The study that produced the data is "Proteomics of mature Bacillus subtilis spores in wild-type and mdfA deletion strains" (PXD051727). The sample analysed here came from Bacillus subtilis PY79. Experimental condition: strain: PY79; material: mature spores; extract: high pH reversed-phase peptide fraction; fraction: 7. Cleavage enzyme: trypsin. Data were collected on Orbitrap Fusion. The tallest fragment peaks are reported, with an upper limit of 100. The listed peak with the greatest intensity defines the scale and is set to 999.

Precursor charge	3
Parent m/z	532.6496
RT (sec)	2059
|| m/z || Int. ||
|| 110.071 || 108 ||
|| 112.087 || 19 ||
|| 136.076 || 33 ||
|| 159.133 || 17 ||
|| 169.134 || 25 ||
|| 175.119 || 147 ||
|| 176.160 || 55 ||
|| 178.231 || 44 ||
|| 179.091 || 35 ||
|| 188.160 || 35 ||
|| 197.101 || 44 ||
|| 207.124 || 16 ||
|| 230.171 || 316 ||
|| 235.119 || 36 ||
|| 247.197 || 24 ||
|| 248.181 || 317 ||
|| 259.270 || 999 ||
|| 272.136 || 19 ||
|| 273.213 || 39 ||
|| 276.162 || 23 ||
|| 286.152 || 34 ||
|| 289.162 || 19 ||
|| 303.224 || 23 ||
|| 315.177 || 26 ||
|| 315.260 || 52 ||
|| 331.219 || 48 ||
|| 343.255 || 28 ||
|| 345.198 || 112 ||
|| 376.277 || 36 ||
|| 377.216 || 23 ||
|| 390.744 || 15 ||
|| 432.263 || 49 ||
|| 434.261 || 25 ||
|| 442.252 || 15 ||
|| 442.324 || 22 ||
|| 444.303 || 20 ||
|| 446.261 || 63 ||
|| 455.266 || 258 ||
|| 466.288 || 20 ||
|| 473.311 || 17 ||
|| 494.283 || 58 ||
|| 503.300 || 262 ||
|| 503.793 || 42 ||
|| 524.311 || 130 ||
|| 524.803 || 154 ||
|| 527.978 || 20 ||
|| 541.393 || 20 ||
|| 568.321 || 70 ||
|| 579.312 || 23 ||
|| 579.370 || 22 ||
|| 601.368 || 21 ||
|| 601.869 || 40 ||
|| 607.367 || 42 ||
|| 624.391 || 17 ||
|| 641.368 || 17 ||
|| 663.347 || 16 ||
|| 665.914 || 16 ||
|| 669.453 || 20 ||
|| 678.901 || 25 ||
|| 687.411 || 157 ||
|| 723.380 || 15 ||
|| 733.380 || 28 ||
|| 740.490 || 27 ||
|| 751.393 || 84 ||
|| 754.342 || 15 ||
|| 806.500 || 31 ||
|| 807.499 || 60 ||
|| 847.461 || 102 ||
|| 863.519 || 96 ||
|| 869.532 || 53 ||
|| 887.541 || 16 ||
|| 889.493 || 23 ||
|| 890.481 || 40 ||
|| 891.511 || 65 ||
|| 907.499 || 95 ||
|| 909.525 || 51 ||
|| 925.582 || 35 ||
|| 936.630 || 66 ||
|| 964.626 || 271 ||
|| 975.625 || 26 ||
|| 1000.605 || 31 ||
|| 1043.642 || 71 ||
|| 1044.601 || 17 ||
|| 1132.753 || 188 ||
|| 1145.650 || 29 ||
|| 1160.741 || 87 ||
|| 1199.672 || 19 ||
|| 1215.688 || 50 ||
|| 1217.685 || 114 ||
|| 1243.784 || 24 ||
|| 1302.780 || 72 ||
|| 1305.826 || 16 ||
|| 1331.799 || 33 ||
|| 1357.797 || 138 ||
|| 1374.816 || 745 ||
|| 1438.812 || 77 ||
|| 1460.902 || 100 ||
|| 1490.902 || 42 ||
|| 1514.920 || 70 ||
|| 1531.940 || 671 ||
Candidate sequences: {"[TMT6plex]-TYIK[TMT6plex]PVM[Oxidation]NR": "90%"}
Modifications: a TMT 6/10/11-plex tag on the N-terminus, a TMT 6/10/11-plex tag on K4 and oxidation on M7
Matched intensity: 18%
Bonds covered: 7 of 8
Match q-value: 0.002
Taxon: Bacillus subtilis
Precursor neutral mass: 1594.927 Da
Order taken from the database: P5-V6
Fragment assignments: y1 175.119, y2 289.162, b1 331.219, b2 494.283, b3 607.367, b4 964.626, b6 1160.741, y2-NH3 272.136, y5-CH4SO 568.321, y6-CH4SO 925.582, b7-CH4SO 1243.784, a1 303.224, a2 466.288, a3 579.370, a4 936.630, a6 1132.753, immonium R-NH3 112.087, immonium Y 136.076, whole tag 230.171